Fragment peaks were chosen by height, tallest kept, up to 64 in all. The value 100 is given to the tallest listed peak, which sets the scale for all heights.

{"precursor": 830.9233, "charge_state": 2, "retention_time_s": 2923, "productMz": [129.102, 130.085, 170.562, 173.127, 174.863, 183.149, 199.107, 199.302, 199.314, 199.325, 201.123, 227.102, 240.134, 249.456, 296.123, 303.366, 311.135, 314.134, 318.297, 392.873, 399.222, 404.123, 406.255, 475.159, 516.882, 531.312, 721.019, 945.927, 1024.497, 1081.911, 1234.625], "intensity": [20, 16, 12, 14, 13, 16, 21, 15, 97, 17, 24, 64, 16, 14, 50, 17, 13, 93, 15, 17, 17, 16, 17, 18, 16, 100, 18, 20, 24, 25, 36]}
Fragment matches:
531.312  y5
314.134  b3
227.102  b2
296.123  b3-H2O
1234.625  y11
201.123  internal SL
1024.497  y9
199.107  a2
129.102  y1-H2O
130.085  y1-NH3
173.127  internal SL-CO
Sequences that fit:
* PESLPLENSYPSTVK | 90%
PTMs: none
Elemental formula: C74H117N17O26
Mass error: -2.1 ppm
Explained intensity: 53%
Bond coverage: 5 of 14
Order not fixed by the main ion series: P1-E2, P5-L6, E7-Y10, P11-K15

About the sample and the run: Sample source (organism): Schistosoma mansoni. Experimental condition: material: esophageal fragment of adult worm; time: adult, 45 days after mouse infection. Protease used: trypsin. The mass spectrometer was Q Exactive HF.